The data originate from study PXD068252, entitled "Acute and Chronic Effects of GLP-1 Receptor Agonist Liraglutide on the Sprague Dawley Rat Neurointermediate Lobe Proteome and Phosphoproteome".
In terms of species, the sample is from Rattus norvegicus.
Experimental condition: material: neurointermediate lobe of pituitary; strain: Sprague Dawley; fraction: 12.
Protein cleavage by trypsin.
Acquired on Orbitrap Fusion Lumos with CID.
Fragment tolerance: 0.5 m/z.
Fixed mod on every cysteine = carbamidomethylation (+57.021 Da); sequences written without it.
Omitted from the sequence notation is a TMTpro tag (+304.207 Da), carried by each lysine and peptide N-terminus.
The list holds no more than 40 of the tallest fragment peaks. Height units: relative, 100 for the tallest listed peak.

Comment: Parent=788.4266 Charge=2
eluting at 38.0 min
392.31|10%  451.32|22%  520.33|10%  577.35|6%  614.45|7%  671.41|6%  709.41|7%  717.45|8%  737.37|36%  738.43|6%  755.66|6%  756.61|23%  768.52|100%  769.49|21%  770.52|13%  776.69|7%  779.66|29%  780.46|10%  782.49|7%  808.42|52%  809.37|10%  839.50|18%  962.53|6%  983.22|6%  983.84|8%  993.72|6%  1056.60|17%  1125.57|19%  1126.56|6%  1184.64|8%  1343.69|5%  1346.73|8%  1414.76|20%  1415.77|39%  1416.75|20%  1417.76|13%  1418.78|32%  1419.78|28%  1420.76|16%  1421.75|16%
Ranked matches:
1. SQGCAPGYK (very strong, 99%)
Molecular formula: C56[13C]14H112N14[15N]4O20S
Theoretical neutral mass: 1574.8372 Da
Observed mass: 1574.839 Da
Peak labels:
392.31|10%[b1]  451.32|22%[y1]  520.33|10%[b2]  577.35|6%[b3]  614.45|7%[y2]  671.41|6%[y3]  709.41|7%[a4]  717.45|8%[?]  737.37|36%[b4]  738.43|6%[b4 M+1]  755.66|6%[?]  756.61|23%[?]  768.52|100%[y4]  769.49|21%[y4 M+1]  770.52|13%[?]  776.69|7%[?]  779.66|29%[precursor-H2O++]  780.46|10%[?]  782.49|7%[?]  808.42|52%[b5]  809.37|10%[b5 M+1]  839.50|18%[y5]  962.53|6%[b7]  983.22|6%[?]  983.84|8%[?]  993.72|6%[?]  1056.60|17%[y7]  1125.57|19%[b8]  1126.56|6%[b8 M+1]  1184.64|8%[y8]  1343.69|5%[?]  1346.73|8%[?]  1414.76|20%[?]  1415.77|39%[?]  1416.75|20%[?]  1417.76|13%[?]  1418.78|32%[?]  1419.78|28%[?]  1420.76|16%[?]  1421.75|16%[?]